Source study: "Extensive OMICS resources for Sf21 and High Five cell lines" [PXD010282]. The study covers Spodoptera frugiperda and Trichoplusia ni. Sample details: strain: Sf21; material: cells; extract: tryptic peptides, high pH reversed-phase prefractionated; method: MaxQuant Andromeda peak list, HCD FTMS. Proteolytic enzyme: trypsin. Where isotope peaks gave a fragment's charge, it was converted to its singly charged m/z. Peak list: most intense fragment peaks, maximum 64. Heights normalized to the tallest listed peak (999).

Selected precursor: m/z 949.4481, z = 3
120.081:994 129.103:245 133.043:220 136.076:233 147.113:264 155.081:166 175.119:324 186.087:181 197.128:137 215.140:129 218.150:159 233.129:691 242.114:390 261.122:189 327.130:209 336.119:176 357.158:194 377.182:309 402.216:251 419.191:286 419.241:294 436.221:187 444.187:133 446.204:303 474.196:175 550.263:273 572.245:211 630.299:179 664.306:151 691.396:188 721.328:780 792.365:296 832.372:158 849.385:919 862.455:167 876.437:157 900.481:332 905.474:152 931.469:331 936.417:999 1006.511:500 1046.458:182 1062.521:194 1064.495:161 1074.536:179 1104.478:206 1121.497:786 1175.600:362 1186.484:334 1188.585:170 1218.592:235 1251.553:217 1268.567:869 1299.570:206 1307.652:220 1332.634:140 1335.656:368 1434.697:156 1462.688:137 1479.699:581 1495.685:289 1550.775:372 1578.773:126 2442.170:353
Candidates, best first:
* SGPYGQLFRPDNFVFGQSGAGNNW(+31.99)AK (probable)
Mass error: +0.6 ppm | Explained intensity: 66% | Bonds covered: 17 of 25 | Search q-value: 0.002
Ion assignments: 120.08: Imm-F, 129.10: y1-H2O, 136.08: Imm-Y, 147.11: y1, 155.08: GP internal, 186.09: GQ internal, 218.15: y2, 233.13: PY-CO internal, 242.11: b3, 261.12: PY internal, 327.13: PDN internal, 419.19: y3-NH3, 436.22: y3, 444.19: b5-H2O, 446.20: PYGQ internal, 474.20: PDNF internal, 550.26: y4, 572.25: b6-H2O, 664.31: y5, 721.33: y6, 792.37: y7, 849.39: y8, 936.42: y9, 1006.51: b9, 1046.46: y10-H2O, 1104.48: y11-NH3, 1121.50: y11, 1218.59: b11, 1268.57: y12, 1332.63: b12, 1462.69: b13-NH3, 1479.70: b13, 1550.78: a14, 1578.77: b14, 2442.17: y22